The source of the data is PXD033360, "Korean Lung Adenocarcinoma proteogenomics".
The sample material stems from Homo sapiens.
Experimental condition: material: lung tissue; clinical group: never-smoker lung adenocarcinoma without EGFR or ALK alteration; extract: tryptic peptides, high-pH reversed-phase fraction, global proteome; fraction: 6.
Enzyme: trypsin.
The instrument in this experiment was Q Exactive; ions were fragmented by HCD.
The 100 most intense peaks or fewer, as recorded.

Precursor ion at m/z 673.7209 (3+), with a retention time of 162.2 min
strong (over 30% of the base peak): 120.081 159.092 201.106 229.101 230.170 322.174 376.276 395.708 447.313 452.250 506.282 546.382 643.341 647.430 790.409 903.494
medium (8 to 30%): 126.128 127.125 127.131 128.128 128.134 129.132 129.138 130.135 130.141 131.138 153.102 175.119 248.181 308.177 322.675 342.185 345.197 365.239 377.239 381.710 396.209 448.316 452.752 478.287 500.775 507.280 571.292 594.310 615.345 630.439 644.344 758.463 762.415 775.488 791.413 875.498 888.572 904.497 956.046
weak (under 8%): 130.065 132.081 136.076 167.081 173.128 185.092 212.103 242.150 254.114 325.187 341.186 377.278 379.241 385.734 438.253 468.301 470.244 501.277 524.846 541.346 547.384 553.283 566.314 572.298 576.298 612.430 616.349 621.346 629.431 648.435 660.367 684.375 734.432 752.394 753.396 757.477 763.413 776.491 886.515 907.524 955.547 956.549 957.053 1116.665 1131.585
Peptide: [TMT6plex]-FEHFLPMLQTVAK[TMT6plex] (99%)
Modifications: a TMT 6/10/11-plex tag on the N-terminus and a TMT 6/10/11-plex tag on K13 | Precursor mass error: -1.0 ppm | Matched intensity: 79% | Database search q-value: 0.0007 | Observed mass: 2018.141 Da | Termini: one end was not made by the enzyme | Residues whose order the peaks leave open: none
Annotated peaks: 643.34 -> b3 | 447.31 -> y2 | 790.41 -> b4 | 376.28 -> y1 | 120.08 -> immonium F | 230.17 -> tag ion | 506.28 -> b2 | 322.17 -> b3++ | 395.71 -> b4++ | 647.43 -> y4 | 903.49 -> b5 | 452.25 -> b5++ | 229.10 -> internal PM | 546.38 -> y3 | 201.11 -> internal PM-CO | 127.13 -> tag reporter | 131.14 -> tag reporter | 128.13 -> tag reporter | 129.13 -> tag reporter | 130.14 -> tag reporter | 507.28 -> b2 iso1 | 128.13 -> tag reporter | 762.42 -> a4 | 644.34 -> b3 iso1 | 615.35 -> a3 | 775.49 -> y5 | 127.13 -> tag reporter | 130.14 -> tag reporter | 791.41 -> b4 iso1 | 129.14 -> tag reporter | 126.13 -> tag reporter | 904.50 -> b5 iso1 | 342.19 -> internal LPM | 452.75 -> b5++ iso1 | 396.21 -> b4++ iso1 | 758.46 -> y5-NH3 | 322.68 -> b3++ iso1 | 448.32 -> y2 iso1 | 377.24 -> b1 | 888.57 -> y6 | 500.78 -> b6++ | 478.29 -> a2 | 875.50 -> a5 | 571.29 -> internal PMLQT | 648.44 -> y4 iso1 | 1116.67 -> y8 | 377.28 -> y1 iso1 | 763.41 -> a4 iso1 | 242.15 -> internal LQ | 547.38 -> y3 iso1 | 470.24 -> internal PMLQ | 501.28 -> b6++ iso1 | 776.49 -> y5 iso1 | 616.35 -> a3 iso1 | 379.24 -> y5-H2O++ | 757.48 -> y5-H2O | 572.30 -> internal PMLQT iso1 | 1131.59 -> b7